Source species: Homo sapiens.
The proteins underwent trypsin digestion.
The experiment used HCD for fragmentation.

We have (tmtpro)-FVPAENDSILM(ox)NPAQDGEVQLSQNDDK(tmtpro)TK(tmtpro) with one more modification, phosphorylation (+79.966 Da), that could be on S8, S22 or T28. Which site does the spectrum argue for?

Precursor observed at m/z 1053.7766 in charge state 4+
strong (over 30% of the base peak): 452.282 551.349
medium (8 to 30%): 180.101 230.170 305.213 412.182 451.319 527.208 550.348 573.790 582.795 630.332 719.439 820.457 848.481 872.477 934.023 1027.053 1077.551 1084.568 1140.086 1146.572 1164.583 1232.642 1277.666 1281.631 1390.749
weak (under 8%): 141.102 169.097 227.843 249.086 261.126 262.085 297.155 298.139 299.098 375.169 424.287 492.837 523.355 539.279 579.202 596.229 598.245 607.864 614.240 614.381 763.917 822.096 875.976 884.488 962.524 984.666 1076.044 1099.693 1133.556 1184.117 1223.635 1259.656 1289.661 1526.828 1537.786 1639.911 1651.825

(tmtpro)-FVPAENDSILM(ox)NPAQDGEVQLS(ph)QNDDK(tmtpro)TK(tmtpro), modified at S22. The evidence from y4^2+ at 550.348, y3 at 984.666 and y4 at 1099.693 fits S22 and not T28. Ion(s) b8 at 1164.583, b9 at 1277.666 and b10 at 1390.749: match for S22, no match for S8.

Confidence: 0.99
What each peak is:
| m/z | ion |
|---|---|
| 141.102 | int PA-CO |
| 169.097 | int PA |
| 261.126 | int LM(ox) |
| 262.085 | int M(ox)N |
| 297.155 | int PAQ |
| 298.139 | int PAE |
| 305.213 | intact tag |
| 375.169 | int LM(ox)N |
| 412.182 | int PAEN |
| 424.287 | a1 |
| 451.319 | y1 |
| 452.282 | b1 |
| 492.837 | y3^2+ |
| 523.355 | a2 |
| 527.208 | int PAEND |
| 550.348 | y4^2+ |
| 551.349 | b2 |
| 598.245 | int PAQDGE |
| 607.864 | y5^2+ |
| 614.240 | int PAENDS |
| 719.439 | b4 |
| 848.481 | b5 |
| 962.524 | b6 |
| 984.666 | y3 |
| 1077.551 | b7 |
| 1099.693 | y4 |
| 1146.572 | b8-H2O |
| 1164.583 | b8 |
| 1259.656 | b9-H2O |
| 1277.666 | b9 |
| 1390.749 | b10 |
| 1537.786 | b11 |
| 1651.825 | b12 |